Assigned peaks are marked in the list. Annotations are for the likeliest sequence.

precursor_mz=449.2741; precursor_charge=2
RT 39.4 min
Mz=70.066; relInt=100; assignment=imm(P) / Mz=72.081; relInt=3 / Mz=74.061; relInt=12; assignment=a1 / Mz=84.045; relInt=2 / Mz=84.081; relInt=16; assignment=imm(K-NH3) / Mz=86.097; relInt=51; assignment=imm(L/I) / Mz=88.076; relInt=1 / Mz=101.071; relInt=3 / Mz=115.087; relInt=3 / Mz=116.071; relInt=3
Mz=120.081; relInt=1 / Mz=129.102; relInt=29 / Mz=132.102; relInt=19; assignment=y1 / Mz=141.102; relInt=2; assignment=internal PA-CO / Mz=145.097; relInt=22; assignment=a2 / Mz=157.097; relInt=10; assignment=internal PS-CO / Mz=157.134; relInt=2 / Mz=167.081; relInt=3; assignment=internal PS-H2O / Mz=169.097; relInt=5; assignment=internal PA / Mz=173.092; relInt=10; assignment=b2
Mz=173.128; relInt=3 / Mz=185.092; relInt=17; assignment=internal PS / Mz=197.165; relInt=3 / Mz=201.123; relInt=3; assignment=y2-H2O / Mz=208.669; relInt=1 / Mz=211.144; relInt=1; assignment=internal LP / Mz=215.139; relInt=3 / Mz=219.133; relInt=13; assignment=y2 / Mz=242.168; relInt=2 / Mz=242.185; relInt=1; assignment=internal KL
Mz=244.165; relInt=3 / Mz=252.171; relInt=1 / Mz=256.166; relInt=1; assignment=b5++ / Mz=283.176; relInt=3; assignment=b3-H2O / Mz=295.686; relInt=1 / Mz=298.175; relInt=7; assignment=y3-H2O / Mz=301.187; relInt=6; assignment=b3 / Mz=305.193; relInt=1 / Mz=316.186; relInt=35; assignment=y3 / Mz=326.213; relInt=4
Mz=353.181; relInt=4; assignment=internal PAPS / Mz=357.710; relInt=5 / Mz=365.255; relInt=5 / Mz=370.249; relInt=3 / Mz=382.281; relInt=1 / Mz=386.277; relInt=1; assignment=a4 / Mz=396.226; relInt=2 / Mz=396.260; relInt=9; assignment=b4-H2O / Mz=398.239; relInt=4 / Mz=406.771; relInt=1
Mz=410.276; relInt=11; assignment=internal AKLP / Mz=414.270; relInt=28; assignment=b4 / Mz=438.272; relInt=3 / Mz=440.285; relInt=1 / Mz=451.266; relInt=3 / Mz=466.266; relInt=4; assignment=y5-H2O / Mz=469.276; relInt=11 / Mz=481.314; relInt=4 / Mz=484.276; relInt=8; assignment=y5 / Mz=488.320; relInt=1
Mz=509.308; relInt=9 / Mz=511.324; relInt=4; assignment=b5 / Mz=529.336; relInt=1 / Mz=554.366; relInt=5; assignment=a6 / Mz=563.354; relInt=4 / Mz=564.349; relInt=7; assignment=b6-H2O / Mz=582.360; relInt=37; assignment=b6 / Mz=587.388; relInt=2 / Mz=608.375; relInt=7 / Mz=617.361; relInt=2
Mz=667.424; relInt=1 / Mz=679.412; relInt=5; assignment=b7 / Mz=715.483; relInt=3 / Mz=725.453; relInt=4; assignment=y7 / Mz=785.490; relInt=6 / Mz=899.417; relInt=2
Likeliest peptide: TAKLPAPSI
Probability: 99%
Mods: none | Molecular formula: C41H72N10O12 | Theoretical neutral mass: 896.5331 Da | Mass error: +0.6 ppm | Intensity explained: 75% | Bonds covered: 7 of 8 | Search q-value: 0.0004 | Species: Homo sapiens | Observed mass: 896.534 Da | Order not shown by the fragments: T1-A2

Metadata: The biological material was derived from Homo sapiens. Sample details: material: ovarian tumor tissue; clinical group: high-grade serous ovarian carcinoma; extract: MHC class I immunoprecipitated peptides (W6/32). No protease step here; the peptides were measured undigested. Instrument = Q Exactive HF.